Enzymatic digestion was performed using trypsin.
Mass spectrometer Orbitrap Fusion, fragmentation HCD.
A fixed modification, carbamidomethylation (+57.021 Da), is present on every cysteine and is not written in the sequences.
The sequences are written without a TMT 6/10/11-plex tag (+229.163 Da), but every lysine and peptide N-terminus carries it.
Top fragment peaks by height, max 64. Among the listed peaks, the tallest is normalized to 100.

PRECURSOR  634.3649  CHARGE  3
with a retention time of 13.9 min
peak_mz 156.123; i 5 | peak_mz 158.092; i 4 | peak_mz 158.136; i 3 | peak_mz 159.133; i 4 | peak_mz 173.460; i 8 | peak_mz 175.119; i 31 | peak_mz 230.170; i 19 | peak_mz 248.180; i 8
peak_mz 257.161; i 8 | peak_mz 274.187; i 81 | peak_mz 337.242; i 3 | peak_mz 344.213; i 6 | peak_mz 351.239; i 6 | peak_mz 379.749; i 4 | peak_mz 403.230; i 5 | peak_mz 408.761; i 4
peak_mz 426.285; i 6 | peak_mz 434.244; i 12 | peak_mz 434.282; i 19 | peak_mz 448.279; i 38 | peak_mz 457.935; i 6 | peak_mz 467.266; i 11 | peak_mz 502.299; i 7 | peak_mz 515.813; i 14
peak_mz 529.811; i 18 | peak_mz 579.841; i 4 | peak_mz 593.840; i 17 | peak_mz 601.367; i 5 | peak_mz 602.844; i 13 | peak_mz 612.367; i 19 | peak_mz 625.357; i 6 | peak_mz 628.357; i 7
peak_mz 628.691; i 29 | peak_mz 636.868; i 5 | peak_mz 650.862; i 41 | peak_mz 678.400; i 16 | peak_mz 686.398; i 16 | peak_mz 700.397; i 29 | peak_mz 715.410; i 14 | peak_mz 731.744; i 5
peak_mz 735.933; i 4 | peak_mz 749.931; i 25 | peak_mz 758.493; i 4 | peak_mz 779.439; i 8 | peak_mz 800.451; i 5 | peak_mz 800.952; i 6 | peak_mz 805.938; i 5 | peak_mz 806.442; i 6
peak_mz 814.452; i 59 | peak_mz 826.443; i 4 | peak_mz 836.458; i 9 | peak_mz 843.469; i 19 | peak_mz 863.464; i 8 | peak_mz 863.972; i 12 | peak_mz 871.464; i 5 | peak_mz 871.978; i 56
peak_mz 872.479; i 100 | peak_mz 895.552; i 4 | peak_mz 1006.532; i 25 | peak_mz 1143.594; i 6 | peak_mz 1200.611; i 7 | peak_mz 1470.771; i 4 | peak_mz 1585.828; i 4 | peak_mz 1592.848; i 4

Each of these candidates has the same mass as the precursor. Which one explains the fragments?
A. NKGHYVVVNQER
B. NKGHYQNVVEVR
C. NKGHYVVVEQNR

Answer: B
b and y ions with a match: 15 for A, 23 for B and 15 for C.

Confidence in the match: 99%
Annotated peaks: 274.187 (y2) | 814.452 (b10^2+) | 650.862 (b7^2+) | 448.279 (b4^2+) | 175.119 (y1) | 700.397 (b8^2+) | 628.691 (parent-17^3+) | 1006.532 (y8) | 749.931 (b9^2+) | 843.469 (y7) | 230.170 (tag ion) | 529.811 (b5^2+) | 593.840 (b6^2+) | 715.410 (y6) | 779.439 (y11^2+) | 257.161 (y2-17) | 502.299 (y4) | 628.357 (parent-18^3+) | 1200.611 (y10) | 806.442 (b10-17^2+ iso1) | 351.239 (b2^2+) | 1143.594 (y9) | 344.213 (b1) | 601.367 (y5) | 805.938 (b10-17^2+) | 403.230 (y3) | 895.552 (b4) | 826.443 (y7-17) | 379.749 (b3^2+) | 158.092 (y1-17) | 758.493 (b3)